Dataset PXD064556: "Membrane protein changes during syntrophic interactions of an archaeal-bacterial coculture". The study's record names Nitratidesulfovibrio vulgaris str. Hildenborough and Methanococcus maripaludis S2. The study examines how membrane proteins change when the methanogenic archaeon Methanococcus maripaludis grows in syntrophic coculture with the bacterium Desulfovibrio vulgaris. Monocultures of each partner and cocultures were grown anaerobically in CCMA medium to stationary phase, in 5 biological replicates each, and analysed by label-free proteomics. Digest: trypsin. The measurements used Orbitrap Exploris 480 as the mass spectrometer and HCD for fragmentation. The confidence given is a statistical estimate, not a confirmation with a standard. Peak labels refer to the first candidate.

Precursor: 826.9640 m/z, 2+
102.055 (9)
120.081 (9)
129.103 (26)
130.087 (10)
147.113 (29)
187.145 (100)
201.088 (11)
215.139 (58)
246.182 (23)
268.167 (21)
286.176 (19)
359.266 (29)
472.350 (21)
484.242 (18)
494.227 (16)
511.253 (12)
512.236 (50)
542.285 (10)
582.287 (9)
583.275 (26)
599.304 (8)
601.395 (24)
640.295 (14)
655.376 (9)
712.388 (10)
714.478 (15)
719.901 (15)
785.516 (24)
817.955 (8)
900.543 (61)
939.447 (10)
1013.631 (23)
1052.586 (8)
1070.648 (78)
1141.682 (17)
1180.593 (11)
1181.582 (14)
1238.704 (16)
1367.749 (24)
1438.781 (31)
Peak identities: 147.113 y1; 246.182 y2; 359.266 y3; 472.350 y4; 601.395 y5; 714.478 y6; 785.516 y7; 900.543 y8; 1013.631 y9; 1070.648 y10; 1141.682 y11; 1238.704 y12; 1367.749 y13; 1438.781 y14; 719.901 y14(2+); 215.139 b2; 286.176 b3; 512.236 b5; 583.275 b6; 640.295 b7; 939.447 b10; 1181.582 b12; 129.103 y1-18; 130.087 y1-17; 268.167 b3-18; 494.227 b5-18; 187.145 a2; 484.242 a5; 817.955 precursor-18(2+); 201.088 int(AE); 102.055 immonium E
Best match: TLAEN(-nh3)AGLDAIEILVK (75%); or another sequence or form (25%)
Observed mass: 1651.913 Da